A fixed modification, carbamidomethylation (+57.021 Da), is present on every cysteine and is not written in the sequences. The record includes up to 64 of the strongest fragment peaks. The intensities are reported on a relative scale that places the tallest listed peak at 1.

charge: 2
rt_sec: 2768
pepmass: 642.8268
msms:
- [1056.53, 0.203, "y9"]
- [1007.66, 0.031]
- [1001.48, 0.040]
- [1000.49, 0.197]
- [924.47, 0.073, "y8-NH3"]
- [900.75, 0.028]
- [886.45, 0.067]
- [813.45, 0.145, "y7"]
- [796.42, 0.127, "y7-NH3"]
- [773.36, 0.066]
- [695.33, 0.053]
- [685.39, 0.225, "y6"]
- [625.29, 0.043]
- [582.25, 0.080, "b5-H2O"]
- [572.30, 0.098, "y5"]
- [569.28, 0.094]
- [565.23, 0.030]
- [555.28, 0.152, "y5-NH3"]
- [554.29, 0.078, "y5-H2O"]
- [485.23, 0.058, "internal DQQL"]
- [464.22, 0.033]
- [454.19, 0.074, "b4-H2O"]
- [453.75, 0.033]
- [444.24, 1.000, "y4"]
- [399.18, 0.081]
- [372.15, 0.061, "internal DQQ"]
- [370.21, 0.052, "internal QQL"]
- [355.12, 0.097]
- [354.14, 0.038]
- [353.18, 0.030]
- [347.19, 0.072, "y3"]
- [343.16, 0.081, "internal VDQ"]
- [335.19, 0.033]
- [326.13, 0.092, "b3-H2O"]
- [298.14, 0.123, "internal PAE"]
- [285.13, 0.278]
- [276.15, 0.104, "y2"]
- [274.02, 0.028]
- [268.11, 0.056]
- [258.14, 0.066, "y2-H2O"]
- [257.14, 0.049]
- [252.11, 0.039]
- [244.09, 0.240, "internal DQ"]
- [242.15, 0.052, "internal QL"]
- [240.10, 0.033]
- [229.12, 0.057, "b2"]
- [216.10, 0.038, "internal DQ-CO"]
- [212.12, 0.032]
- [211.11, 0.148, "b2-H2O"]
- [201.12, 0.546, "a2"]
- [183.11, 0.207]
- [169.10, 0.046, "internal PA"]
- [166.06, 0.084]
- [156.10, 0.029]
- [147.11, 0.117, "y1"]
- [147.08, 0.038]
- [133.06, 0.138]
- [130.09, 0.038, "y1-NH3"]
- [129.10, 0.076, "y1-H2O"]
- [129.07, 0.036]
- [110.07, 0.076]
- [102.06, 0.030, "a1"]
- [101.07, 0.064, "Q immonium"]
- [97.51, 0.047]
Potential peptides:
#1 EVDQQLQPAEK (confident)
Modifications: none
Formula: C54H89N15O21
Calculated monoisotopic mass: 1283.6357 Da
Explained intensity: 67%
Cleavages seen: 8 of 10
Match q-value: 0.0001
Observed mass: 1283.639 Da

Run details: Species in the dataset: Leishmania tarentolae and Trypanosoma cruzi cruzi. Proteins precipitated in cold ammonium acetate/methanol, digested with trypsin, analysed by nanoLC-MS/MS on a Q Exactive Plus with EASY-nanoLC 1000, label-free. Protease for the digest: trypsin.